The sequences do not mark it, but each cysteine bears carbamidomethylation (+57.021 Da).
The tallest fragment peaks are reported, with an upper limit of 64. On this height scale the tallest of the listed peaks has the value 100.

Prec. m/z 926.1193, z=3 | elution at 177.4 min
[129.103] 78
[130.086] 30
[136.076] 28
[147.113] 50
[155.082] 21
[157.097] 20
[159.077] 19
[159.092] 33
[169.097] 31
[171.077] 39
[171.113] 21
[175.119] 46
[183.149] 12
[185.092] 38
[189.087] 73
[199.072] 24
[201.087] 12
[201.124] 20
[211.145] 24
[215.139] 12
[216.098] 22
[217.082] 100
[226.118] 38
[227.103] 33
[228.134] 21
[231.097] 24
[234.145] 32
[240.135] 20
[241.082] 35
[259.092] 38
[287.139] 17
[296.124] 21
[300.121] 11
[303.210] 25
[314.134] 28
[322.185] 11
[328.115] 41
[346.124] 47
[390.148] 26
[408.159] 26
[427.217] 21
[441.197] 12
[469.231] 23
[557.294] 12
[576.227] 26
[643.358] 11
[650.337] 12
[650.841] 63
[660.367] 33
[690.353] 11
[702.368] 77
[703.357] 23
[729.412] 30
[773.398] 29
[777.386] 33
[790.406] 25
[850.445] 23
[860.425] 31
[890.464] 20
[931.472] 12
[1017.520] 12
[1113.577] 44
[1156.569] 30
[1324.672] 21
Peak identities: y1 = 147.113, y2 = 234.145, y6 = 702.368, y7 = 773.398, y8 = 860.425, y9 = 931.472, y12 = 1156.569, y14 = 1324.672, b2 = 217.082, b3 = 346.124, y1-H2O = 129.103, y1-NH3 = 130.086, b2-H2O = 199.072, b3-H2O = 328.115, a2 = 189.087, int. PAG = 226.118, int. PAA = 240.135, int. PELE = 469.231
Leading candidate: SEEETSPLVTHQNPAGPAASAPELESK
ID confidence: 90%
Modified residues: none
Monoisotopic mass: 2775.3199 Da
Error: +5.8 ppm
Bonds covered: 10 of 26
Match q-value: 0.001
From protein: Amino acid transporter (SLC1A4, A0ABI7ZMT5)
Taxon: Felis catus
Neutral mass: 2775.336 Da

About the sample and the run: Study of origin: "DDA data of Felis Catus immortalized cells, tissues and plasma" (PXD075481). Species sampled: Felis catus. The proteins were cleaved with trypsin. Spectra were acquired by HCD fragmentation; the instrument was Q Exactive HF.